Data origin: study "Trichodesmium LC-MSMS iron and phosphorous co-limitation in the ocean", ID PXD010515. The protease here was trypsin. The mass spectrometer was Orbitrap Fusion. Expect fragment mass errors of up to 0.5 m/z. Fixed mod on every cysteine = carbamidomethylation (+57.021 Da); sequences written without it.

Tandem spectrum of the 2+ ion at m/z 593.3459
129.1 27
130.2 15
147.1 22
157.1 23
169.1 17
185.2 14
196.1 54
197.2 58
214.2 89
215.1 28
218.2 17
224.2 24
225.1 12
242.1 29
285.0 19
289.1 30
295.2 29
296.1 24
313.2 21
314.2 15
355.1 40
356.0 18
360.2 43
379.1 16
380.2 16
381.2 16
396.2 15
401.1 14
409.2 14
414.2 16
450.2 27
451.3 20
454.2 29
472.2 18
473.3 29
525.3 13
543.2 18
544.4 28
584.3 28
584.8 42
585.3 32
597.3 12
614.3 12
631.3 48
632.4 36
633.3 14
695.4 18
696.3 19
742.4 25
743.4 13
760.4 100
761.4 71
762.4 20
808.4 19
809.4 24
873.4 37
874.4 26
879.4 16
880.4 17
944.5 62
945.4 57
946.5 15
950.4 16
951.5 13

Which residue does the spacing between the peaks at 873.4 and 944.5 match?
The two peaks differ by 71.1; this matches alanine (A), residue mass 71.0.

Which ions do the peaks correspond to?
m/z 129.1: y1-H2O
m/z 147.1: y1
m/z 214.2: a2
m/z 218.2: y2
m/z 224.2: b2-H2O
m/z 242.1: b2
m/z 289.1: y3
m/z 295.2: b3-H2O
m/z 313.2: b3
m/z 360.2: y4
m/z 409.2: b4-NH3
m/z 473.3: y5
m/z 544.4: y6
m/z 584.3: prec-H2O 2+
m/z 585.3: prec-NH3 2+
m/z 614.3: y7-NH3 or a6
m/z 631.3: y7
m/z 695.4: b7-H2O
m/z 696.3: b7-NH3
m/z 742.4: y8-H2O
m/z 760.4: y8
m/z 808.4: b8-H2O
m/z 809.4: b8-NH3
m/z 873.4: y9
m/z 874.4: y9 isotope
m/z 879.4: b9-H2O
m/z 880.4: b9-NH3
m/z 944.5: y10
m/z 950.4: b10-H2O

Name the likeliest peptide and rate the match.
QIAIESALAAAK, 99%